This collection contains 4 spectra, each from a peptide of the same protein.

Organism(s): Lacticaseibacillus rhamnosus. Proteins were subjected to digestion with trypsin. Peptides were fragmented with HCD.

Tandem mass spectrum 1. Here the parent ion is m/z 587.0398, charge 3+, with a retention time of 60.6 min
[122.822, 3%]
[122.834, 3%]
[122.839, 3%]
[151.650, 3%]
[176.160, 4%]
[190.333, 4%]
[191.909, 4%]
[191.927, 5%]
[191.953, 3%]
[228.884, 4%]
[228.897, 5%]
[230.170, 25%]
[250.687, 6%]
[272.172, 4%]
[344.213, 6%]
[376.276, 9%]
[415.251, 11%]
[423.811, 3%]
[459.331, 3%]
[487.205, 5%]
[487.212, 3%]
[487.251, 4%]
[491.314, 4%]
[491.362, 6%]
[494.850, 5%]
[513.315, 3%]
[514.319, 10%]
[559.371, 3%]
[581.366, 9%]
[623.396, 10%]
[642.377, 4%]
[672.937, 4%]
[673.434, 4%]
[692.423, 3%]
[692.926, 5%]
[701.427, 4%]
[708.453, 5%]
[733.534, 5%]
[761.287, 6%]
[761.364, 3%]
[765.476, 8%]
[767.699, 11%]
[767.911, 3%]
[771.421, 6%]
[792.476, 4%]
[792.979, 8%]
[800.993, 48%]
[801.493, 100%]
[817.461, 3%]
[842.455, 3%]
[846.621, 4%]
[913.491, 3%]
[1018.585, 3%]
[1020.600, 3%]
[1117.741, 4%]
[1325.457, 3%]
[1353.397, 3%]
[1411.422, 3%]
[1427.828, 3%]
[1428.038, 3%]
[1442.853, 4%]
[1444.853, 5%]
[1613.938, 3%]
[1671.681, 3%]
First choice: [TMT6plex]-NAVQEAAIK[TMT6plex]K[TMT6plex]
Estimated confidence: 0.99
Identified fragments: 230.170 = cleaved tag, 344.213 = b1, 376.276 = y1, 415.251 = b2, 423.811 = y3++, 459.331 = y4++, 494.850 = y5++, 514.319 = b3, 559.371 = y6++, 581.366 = prec-NH3+++, 623.396 = y7++, 642.377 = b4, 672.937 = y8++, 673.434 = y8++ M+1, 692.423 = b9++, 708.453 = y9++, 733.534 = y2, 771.421 = b5, 842.455 = b6, 846.621 = y3, 913.491 = b7, 1117.741 = y6

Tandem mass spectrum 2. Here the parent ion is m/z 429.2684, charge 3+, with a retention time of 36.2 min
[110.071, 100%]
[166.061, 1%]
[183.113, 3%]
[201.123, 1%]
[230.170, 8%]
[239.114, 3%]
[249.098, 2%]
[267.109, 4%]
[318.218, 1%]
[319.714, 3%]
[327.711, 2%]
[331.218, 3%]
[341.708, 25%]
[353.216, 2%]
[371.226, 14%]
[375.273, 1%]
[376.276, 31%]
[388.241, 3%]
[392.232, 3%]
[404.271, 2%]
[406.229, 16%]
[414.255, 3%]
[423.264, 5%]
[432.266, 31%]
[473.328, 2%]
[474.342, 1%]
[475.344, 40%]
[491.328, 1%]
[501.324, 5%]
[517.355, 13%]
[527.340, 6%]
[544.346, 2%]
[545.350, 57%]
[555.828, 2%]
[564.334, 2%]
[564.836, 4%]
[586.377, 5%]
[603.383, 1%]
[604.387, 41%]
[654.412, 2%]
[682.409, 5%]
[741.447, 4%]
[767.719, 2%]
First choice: [TMT6plex]-TTIHEVK[TMT6plex]
Estimated confidence: 0.99
Identified fragments: 110.071 = imm. H, 230.170 = cleaved tag, 239.114 = HE-CO internal, 249.098 = HE-H2O internal, 267.109 = HE internal, 331.218 = b1, 341.708 = b4++, 371.226 = y4++, 376.276 = y1, 404.271 = a2, 406.229 = b5++, 414.255 = b2-H2O, 423.264 = prec-H2O+++, 432.266 = b2, 475.344 = y2, 517.355 = a3, 527.340 = b3-H2O, 545.350 = b3, 586.377 = y3-H2O, 604.387 = y3, 654.412 = a4, 682.409 = b4, 741.447 = y4

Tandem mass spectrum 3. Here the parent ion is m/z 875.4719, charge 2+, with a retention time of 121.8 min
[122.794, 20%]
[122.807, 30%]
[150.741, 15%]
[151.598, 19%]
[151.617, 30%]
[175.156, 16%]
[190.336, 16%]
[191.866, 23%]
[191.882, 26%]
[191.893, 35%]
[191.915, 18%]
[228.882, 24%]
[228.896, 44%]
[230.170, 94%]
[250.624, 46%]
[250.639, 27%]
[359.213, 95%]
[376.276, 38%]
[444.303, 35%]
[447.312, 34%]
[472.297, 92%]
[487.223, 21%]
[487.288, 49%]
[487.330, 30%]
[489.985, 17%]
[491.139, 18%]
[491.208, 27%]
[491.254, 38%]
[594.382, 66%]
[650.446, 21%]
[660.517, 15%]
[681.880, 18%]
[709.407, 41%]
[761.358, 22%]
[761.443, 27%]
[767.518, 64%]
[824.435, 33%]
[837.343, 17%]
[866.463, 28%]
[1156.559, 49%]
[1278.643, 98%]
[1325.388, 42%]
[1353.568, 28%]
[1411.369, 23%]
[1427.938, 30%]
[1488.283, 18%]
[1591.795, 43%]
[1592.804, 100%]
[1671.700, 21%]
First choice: [TMT6plex]-ELPELDDDFAK[TMT6plex]
Estimated confidence: 0.99
Identified fragments: 230.170 = cleaved tag, 359.213 = b1, 376.276 = y1, 444.303 = a2, 447.312 = y2, 472.297 = b2, 594.382 = y3, 709.407 = y4, 824.435 = y5, 866.463 = prec-H2O++, 1156.559 = b8, 1278.643 = y9

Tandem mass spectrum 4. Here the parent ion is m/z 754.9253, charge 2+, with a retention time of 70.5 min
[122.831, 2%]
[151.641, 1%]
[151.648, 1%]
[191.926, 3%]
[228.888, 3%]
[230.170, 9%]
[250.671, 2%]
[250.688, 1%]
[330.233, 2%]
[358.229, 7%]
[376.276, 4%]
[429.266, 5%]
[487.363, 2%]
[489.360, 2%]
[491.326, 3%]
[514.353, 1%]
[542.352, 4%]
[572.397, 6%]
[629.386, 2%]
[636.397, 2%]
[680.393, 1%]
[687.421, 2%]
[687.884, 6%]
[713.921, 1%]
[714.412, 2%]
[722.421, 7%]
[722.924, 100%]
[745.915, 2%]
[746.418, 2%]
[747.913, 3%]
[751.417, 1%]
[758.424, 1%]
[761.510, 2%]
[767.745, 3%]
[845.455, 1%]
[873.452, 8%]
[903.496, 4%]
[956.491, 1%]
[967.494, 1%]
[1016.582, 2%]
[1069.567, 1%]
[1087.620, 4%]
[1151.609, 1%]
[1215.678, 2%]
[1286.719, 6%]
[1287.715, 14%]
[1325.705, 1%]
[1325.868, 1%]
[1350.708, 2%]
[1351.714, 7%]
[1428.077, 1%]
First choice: [TMT6plex]-QALSEDM[Oxidation]LK[TMT6plex]
Estimated confidence: 0.99
Identified fragments: 230.170 = cleaved tag, 330.233 = a1, 358.229 = b1, 376.276 = y1, 429.266 = b2, 489.360 = y2, 514.353 = a3, 542.352 = b3, 572.397 = y3-CH4SO, 629.386 = b4, 636.397 = y3, 687.421 = y4-CH4SO, 722.924 = prec-CH4SO++, 745.915 = prec-H2O++, 746.418 = prec-H2O++ M+1, 751.417 = y4, 758.424 = b5, 845.455 = a6, 873.452 = b6, 903.496 = y6-CH4SO, 956.491 = b7-CH4SO, 967.494 = y6, 1016.582 = y7-CH4SO, 1069.567 = b8-CH4SO, 1087.620 = y8-CH4SO, 1151.609 = y8

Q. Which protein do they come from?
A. Trigger factor (tig, A0AAP8LX14).

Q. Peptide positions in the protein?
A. TTIHEVK (237-243), ELPELDDDFAK (246-256), NAVQEAAIKK (286-295), QALSEDMLK (400-408).

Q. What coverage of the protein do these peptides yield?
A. Sequence coverage: 37/446 residues, 8%.